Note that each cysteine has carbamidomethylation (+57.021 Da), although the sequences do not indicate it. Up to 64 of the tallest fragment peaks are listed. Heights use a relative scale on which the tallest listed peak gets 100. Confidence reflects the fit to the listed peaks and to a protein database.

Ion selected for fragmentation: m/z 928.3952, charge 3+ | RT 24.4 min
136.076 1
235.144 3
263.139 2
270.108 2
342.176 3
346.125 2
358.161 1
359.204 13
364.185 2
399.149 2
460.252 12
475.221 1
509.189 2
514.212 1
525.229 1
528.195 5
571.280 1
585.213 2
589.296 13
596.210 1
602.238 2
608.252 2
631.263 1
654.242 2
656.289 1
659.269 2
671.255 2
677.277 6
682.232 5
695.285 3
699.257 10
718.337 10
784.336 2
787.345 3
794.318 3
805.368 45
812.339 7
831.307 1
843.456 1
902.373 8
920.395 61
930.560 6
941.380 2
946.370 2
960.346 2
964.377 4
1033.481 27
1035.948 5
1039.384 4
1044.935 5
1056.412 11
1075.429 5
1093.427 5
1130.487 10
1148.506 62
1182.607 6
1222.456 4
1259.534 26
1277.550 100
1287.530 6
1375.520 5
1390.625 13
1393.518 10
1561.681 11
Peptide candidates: {"VYTEDSPGDEEGNIEDLDSEETPSR": "almost certain, 99%"}
Chemical formula: C113H171N29O53
Calculated mass: 2782.1577 Da
Matched intensity: 86%
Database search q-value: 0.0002
Protein: Starch synthase, chloroplastic/amyloplastic (PPAR00522_LOCUS4721, A0A7S0USV1)
Location: 306-330
Measured neutral mass: 2782.164 Da
Peak annotations:
136.076 1 Imm-Y
235.144 3 a2
263.139 2 b2
270.108 2 internal-PGD
342.176 3 y3-NH3
346.125 2 internal-TED
358.161 1 internal-IED
359.204 13 y3
364.185 2 b3
399.149 2 internal-PGDE
460.252 12 y4
475.221 1 b4-H2O
509.189 2 internal-YTED
514.212 1 ?
525.229 1 ?
528.195 5 internal-PGDEE
571.280 1 y5-H2O
585.213 2 internal-PGDEEG
589.296 13 y5
596.210 1 ?
602.238 2 ?
608.252 2 b5
631.263 1 ?
654.242 2 ?
656.289 1 ?
659.269 2 ?
671.255 2 ?
677.277 6 b6-H2O
682.232 5 ?
695.285 3 b6
699.257 10 ?
718.337 10 y6
784.336 2 ?
787.345 3 y7-H2O
794.318 3 ?
805.368 45 y7
812.339 7 ?
831.307 1 ?
843.456 1 ?
902.373 8 y8-H2O
920.395 61 y8
930.560 6 ?
941.380 2 ?
946.370 2 b9-H2O
960.346 2 ?
964.377 4 b9
1033.481 27 y9
1035.948 5 y19-H2O²⁺
1039.384 4 ?
1044.935 5 y19²⁺
1056.412 11 ?
1075.429 5 b10-H2O
1093.427 5 b10
1130.487 10 y10-H2O
1148.506 62 y10
1182.607 6 ?
1222.456 4 b11
1259.534 26 y11-H2O
1277.550 100 y11
1287.530 6 ?
1375.520 5 b13-H2O
1390.625 13 y12
1393.518 10 b13
1561.681 11 y14

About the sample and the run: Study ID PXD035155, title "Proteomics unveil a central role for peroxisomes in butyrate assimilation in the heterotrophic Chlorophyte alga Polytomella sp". The sample is from Polytomella sp. SAG 198.80. Experimental condition: strain: SAG 198.80; material: cells; medium: HAP medium with acetate (1 gC/L); time: exponential growth phase. The protease here was trypsin. Acquisition was done on Q Exactive HF.